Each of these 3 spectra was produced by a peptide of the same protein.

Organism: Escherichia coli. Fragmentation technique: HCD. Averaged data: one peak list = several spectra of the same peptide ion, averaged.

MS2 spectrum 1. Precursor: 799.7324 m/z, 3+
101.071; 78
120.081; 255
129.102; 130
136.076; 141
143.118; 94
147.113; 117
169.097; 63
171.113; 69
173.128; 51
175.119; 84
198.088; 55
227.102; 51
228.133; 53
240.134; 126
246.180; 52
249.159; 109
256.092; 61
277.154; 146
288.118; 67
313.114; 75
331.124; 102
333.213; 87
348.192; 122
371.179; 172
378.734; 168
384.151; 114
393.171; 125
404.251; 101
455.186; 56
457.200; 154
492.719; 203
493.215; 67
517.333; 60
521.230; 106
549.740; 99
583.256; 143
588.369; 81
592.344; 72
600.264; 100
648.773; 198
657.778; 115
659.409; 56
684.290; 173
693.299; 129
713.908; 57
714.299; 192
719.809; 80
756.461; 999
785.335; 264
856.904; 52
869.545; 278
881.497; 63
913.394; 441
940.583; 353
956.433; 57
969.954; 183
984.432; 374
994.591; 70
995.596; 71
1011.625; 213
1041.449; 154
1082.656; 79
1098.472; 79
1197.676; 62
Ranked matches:
- GGGRPDM[Carboxy]AQAGGTDAAALPAALASVK (very high, 99%)
Ions assigned: 101.071 imm(Q); 129.102 y1-18; 147.113 y1; 240.134 internal-PAA; 246.180 y2; 288.118 internal-TDA; 331.124 internal-GGTD; 333.213 y3; 378.734 y8^2; 404.251 y4; 493.215 b10^2; 517.333 y5; 588.369 y6; 659.409 y7; 756.461 y8; 869.545 y9; 940.583 y10; 994.591 y11-17; 995.596 y11-17+i; 1011.625 y11; 1082.656 y12; 1197.676 y13

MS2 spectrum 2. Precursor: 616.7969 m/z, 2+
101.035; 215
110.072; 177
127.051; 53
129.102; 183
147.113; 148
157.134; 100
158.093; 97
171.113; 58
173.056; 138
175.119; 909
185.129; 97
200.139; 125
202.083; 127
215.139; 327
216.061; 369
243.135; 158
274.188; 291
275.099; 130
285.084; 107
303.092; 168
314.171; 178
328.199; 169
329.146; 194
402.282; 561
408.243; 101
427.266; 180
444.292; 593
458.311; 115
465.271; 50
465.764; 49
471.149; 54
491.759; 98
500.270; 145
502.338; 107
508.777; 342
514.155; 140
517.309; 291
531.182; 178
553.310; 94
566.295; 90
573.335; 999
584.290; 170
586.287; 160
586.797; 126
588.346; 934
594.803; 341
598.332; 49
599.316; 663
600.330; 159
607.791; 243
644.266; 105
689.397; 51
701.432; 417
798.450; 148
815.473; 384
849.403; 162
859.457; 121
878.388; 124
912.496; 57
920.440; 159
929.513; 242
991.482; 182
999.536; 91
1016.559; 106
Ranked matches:
- GD[Carboxy]SNNLADKVR (very high, 99%)
Ions assigned: 158.093 y1-17; 175.119 y1; 274.188 y2; 402.282 y3; 408.243 y7^2; 508.777 y9^2; 514.155 b5-18; 517.309 y4; 588.346 y5; 607.791 prec-18^2; 701.432 y6; 798.450 y7-17; 815.473 y7; 912.496 y8-17; 929.513 y8

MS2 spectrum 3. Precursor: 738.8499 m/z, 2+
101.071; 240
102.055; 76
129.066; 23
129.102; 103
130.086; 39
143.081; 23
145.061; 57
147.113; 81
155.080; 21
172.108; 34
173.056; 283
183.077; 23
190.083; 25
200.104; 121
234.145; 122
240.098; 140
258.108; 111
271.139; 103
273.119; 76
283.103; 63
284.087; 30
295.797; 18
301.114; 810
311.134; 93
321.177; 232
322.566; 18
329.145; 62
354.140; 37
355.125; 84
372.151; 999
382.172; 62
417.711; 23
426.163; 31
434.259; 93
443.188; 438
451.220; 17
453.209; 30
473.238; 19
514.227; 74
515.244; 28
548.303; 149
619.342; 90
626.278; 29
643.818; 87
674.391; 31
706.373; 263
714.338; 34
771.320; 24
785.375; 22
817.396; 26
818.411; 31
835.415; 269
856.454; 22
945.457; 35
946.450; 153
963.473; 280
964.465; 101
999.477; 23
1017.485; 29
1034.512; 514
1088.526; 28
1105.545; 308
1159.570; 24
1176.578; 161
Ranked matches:
- [Carbamyl]-EQAAAQESANLSSK (very high, 99%)
Ions assigned: 101.071 imm(Q); 102.055 imm(E); 129.102 y1-18; 130.086 y1-17; 143.081 internal-AA; 145.061 a1; 147.113 y1; 172.108 internal-QA-28; 173.056 b1; 200.104 internal-QA; 234.145 y2; 240.098 internal-QE-18; 258.108 internal-QE; 271.139 internal-QAA; 273.119 a2; 283.103 b2-18; 284.087 b2-17; 301.114 b2; 311.134 internal-AQE-18; 321.177 y3; 329.145 internal-AQE; 354.140 b3-18; 355.125 b3-17; 372.151 b3; 426.163 b4-17; 434.259 y4; 443.188 b4; 473.238 y9-18^2; 514.227 b5; 548.303 y5; 619.342 y6; 643.818 y13-18^2; 706.373 y7; 771.320 b7; 835.415 y8; 945.457 y9-18; 946.450 y9-17; 963.473 y9; 964.465 y9+i; 1017.485 y10-17; 1034.512 y10; 1088.526 y11-17; 1105.545 y11; 1176.578 y12

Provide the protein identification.
Alanine--tRNA ligase (alaS, P00957).

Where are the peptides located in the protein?
GDSNNLADKVR (723-733), EQAAAQESANLSSK (751-764), GGGRPDMAQAGGTDAAALPAALASVK (843-868).

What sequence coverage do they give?
Covered residues: 51/876 (6%).